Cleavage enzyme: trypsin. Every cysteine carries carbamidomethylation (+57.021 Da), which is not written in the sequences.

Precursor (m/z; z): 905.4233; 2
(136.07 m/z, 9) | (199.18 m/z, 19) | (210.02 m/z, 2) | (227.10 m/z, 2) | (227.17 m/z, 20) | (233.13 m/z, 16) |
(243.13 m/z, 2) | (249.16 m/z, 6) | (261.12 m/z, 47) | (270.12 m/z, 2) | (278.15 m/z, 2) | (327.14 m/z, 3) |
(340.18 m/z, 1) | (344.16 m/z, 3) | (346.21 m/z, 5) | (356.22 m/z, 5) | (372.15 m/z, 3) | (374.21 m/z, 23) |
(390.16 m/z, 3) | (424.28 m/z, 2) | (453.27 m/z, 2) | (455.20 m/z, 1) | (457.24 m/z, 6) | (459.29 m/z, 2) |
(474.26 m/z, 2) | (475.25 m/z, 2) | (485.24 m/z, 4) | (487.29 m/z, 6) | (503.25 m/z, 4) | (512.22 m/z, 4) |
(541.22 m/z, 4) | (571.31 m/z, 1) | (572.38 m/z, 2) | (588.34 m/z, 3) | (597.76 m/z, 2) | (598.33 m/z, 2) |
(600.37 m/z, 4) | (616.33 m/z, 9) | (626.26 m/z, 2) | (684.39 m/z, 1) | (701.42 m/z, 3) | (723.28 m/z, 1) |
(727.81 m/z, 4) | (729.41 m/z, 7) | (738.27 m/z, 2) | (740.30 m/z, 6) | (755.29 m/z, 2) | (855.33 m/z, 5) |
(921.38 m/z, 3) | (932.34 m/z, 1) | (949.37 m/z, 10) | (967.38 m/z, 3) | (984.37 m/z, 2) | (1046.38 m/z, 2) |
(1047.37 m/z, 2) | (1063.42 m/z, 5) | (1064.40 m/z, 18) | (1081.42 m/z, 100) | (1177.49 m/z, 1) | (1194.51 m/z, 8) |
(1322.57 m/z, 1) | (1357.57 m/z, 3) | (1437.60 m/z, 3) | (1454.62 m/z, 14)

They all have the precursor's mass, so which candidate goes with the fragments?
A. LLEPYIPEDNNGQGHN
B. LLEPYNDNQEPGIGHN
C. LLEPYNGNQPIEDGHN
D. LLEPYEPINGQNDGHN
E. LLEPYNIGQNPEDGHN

A - LLEPYIPEDNNGQGHN.

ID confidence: 99%
Explained peaks: 136.07 (Imm-Y); 199.18 (a2); 227.10 (internal EP); 227.17 (b2); 233.13 (internal PY-CO); 243.13 (internal LE); 261.12 (internal PY); 270.12 (y2); 327.14 (y3); 340.18 (internal LEP); 356.22 (b3); 372.15 (internal EPY-H2O); 374.21 (internal PYI); 390.16 (internal EPY); 453.27 (b4); 455.20 (y4); 503.25 (internal LEPY); 512.22 (y5); 541.22 (y10++); 588.34 (a5); 597.76 (y11++); 616.33 (b5); 626.26 (y6); 701.42 (a6); 723.28 (y7-NH3); 727.81 (y13++); 729.41 (b6); 740.30 (y7); 855.33 (y8); 984.37 (y9); 1063.42 (y10-H2O); 1064.40 (y10-NH3); 1081.42 (y10); 1177.49 (y11-NH3); 1194.51 (y11); 1357.57 (y12); 1437.60 (y13-NH3); 1454.62 (y13)